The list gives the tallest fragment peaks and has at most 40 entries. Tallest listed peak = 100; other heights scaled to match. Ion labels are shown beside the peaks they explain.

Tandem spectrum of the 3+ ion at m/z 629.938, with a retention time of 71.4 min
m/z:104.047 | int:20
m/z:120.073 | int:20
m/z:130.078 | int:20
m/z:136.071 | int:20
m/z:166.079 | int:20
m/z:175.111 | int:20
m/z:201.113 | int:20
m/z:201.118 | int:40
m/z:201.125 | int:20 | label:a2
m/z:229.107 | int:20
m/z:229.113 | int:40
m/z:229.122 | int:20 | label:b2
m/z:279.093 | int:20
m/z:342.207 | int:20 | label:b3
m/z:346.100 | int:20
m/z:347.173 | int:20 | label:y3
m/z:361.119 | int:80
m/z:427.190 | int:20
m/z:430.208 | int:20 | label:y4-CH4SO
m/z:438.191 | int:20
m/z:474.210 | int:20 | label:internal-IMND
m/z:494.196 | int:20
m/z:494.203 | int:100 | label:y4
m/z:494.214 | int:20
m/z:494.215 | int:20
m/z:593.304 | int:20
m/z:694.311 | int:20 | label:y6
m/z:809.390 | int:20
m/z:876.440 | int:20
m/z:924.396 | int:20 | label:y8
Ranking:
#1 DIIMNDFDDDTVM[Oxidation]GDR - 90%
Calculated monoisotopic mass: 1886.7662 Da
Bond coverage: 6 of 15
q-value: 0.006

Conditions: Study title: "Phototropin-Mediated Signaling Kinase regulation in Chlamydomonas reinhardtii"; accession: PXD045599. organism=Chlamydomonas reinhardtii. The peptides result from digestion with trypsin. The instrument was TripleTOF 5600.